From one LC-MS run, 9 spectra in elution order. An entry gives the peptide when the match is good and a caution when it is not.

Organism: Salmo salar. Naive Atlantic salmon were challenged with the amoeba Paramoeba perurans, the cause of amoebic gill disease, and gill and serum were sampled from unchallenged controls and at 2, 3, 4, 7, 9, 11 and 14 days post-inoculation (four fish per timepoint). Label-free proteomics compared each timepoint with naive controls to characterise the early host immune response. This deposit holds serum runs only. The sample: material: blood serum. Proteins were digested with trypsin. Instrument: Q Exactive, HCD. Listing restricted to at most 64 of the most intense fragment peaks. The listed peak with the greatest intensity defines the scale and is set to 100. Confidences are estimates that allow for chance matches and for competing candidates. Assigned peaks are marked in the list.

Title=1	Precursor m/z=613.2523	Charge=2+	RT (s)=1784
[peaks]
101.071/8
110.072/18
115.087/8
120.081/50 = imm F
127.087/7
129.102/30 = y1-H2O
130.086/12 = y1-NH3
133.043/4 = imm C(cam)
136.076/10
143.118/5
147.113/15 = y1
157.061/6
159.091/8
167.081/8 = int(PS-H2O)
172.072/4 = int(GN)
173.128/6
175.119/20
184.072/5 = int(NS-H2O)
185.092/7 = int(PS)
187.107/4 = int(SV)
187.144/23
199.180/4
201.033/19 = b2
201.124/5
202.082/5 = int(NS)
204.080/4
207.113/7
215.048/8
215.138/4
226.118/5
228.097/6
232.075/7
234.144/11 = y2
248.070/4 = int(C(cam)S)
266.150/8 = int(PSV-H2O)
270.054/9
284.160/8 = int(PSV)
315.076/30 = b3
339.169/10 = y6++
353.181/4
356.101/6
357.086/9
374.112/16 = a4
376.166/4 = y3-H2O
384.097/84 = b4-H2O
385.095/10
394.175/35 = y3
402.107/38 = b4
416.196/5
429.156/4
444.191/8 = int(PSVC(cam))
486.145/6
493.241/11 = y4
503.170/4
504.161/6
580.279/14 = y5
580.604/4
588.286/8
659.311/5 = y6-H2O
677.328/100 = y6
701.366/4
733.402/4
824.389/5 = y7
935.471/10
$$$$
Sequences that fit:
- C(pyrocam)GNSFPSVC(cam)SK 75%

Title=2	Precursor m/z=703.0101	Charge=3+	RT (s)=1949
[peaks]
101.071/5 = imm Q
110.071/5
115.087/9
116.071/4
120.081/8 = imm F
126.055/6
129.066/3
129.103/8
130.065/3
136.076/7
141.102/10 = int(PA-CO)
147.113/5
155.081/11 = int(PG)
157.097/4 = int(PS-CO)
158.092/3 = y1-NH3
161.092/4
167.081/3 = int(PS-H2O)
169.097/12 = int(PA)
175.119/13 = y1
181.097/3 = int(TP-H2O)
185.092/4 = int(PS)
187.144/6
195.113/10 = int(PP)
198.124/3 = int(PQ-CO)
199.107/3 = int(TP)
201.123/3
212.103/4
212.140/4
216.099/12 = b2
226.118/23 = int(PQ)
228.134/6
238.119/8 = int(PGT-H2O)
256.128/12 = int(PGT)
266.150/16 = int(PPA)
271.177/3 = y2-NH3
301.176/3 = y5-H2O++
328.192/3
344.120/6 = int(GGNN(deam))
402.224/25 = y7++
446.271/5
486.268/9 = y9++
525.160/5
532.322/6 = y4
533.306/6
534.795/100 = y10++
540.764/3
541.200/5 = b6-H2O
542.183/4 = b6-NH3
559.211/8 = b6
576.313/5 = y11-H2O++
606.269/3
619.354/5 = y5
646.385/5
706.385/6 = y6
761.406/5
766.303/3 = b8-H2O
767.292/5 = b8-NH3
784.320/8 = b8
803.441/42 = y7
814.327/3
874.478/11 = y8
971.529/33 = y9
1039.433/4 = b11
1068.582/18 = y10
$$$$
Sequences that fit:
- TNGGNN(deam)PQPGTPPAPSSPFLR 45%
- TNGGN(deam)NPQPGTPPAPSSPFLR 35%
- TN(deam)GGNNPQPGTPPAPSSPFLR 15%
These differ only in where the modification sits.

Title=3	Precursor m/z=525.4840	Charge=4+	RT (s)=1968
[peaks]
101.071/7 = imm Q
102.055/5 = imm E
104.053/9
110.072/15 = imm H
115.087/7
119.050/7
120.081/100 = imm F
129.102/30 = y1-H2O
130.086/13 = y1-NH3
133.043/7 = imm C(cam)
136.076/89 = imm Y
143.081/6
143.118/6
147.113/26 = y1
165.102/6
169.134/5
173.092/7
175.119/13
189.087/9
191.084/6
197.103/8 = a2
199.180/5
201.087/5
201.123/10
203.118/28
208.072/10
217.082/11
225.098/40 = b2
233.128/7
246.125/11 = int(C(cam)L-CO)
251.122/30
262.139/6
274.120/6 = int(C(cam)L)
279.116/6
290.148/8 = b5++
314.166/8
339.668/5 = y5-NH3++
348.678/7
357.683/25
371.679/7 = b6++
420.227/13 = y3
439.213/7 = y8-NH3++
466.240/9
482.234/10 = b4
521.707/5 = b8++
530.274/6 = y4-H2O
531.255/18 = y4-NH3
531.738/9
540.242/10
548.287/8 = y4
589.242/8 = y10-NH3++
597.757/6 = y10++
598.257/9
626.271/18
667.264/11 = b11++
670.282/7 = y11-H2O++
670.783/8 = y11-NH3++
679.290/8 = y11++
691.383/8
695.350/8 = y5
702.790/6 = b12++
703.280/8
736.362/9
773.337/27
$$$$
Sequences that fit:
- SHKEPYYDYAGAFQC(cam)LK, carrying a sodium ion in place of a proton (+21.982 Da) at an undetermined site 90%

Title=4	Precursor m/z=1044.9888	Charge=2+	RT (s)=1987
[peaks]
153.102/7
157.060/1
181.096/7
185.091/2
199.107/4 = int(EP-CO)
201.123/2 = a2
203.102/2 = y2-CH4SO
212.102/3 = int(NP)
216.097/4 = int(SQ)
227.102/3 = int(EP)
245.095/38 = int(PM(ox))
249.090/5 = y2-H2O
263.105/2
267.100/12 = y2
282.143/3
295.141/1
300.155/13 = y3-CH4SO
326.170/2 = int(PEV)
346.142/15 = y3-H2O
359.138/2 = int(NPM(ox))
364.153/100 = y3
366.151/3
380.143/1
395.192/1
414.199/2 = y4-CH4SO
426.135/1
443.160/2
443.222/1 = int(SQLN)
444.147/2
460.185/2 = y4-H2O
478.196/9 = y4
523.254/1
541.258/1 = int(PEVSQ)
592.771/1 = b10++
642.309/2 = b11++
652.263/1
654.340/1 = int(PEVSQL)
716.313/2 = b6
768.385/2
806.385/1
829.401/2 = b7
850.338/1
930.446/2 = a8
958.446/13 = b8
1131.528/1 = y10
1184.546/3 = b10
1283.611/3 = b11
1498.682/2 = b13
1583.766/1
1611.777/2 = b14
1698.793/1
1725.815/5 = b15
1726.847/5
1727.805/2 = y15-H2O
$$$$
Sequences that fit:
- VEDTDRLEPEVSQLNPM(ox)T 99%

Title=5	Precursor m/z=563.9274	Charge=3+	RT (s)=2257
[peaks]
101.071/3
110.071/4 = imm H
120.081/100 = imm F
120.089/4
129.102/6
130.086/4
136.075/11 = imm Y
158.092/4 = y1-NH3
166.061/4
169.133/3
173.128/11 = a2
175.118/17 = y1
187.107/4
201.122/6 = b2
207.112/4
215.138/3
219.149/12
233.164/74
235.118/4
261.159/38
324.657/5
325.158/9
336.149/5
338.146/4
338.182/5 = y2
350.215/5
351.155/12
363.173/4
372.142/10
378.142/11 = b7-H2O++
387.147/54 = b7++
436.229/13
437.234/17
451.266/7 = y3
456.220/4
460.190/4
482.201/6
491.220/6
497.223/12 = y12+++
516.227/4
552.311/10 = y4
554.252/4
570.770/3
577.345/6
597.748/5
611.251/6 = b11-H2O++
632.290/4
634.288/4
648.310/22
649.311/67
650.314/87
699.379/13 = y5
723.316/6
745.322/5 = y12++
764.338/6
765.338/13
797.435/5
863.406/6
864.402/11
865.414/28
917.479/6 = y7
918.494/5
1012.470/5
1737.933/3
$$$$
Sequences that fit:
- LSPHNADFAFTLYR with a calcium ion in place of two protons (+37.947 Da) (unlocalised) 90%

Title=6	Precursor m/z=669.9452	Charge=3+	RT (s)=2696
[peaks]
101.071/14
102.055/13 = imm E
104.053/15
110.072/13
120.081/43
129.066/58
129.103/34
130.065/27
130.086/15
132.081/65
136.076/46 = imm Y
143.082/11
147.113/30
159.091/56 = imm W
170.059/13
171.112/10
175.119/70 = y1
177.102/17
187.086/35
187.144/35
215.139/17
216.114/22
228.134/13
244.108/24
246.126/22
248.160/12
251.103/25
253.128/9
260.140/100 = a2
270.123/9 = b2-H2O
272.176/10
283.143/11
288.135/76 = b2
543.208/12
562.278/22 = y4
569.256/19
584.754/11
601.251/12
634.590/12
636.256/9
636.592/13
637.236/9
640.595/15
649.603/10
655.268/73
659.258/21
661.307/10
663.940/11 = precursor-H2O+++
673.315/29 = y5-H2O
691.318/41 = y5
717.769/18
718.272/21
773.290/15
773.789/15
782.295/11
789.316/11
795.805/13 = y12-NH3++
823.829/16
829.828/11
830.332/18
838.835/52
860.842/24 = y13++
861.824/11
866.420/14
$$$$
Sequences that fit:
- TWIEYWPTSDEC(cam)NIR plus a calcium ion in place of two protons (+37.947 Da), site not determined 40%

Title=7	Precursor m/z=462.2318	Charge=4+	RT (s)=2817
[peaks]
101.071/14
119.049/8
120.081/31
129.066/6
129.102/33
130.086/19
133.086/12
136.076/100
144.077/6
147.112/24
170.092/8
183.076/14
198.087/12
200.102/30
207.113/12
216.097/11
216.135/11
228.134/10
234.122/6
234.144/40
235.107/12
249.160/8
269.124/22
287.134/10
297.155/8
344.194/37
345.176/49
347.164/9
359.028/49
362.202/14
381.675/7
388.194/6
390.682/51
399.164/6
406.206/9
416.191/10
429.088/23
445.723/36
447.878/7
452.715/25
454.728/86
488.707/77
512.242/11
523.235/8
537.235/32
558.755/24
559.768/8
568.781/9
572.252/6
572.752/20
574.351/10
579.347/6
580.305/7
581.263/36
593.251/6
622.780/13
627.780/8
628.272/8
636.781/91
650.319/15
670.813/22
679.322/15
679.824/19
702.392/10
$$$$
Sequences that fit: no confident match

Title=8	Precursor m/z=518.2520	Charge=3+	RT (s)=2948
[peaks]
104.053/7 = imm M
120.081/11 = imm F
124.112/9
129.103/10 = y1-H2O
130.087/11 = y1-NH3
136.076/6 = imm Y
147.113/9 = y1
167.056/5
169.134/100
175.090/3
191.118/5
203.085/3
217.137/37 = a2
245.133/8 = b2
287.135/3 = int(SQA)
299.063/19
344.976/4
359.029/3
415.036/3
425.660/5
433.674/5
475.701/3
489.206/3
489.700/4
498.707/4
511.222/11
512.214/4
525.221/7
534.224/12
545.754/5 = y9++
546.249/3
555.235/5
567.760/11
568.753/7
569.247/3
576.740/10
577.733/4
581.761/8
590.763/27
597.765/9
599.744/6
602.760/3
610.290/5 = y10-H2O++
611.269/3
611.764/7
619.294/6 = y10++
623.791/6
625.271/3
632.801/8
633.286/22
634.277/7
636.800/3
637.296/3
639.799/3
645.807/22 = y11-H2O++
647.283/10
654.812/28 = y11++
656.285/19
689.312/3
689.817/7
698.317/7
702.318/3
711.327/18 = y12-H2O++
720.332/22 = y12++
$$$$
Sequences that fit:
- LMAFYETISQAIK plus a calcium ion in place of two protons (+37.947 Da), site not determined 25%

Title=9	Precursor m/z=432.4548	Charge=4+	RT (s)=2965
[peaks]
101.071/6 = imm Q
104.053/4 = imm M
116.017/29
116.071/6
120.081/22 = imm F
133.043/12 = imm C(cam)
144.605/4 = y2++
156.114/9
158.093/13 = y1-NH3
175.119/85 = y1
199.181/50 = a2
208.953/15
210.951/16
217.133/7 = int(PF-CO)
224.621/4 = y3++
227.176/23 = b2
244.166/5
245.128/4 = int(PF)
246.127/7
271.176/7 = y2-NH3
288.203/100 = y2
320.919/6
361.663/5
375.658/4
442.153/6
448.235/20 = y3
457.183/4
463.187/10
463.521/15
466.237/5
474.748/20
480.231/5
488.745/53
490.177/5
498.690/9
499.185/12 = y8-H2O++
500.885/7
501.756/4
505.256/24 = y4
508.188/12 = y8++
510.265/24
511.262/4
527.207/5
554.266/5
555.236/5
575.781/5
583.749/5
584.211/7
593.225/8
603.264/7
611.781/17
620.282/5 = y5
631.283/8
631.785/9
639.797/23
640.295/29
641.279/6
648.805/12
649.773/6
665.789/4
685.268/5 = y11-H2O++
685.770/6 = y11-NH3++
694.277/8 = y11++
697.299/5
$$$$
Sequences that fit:
- LLLPFQPEMDGC(cam)IR with a calcium ion in place of two protons (+37.947 Da) (unlocalised) 90%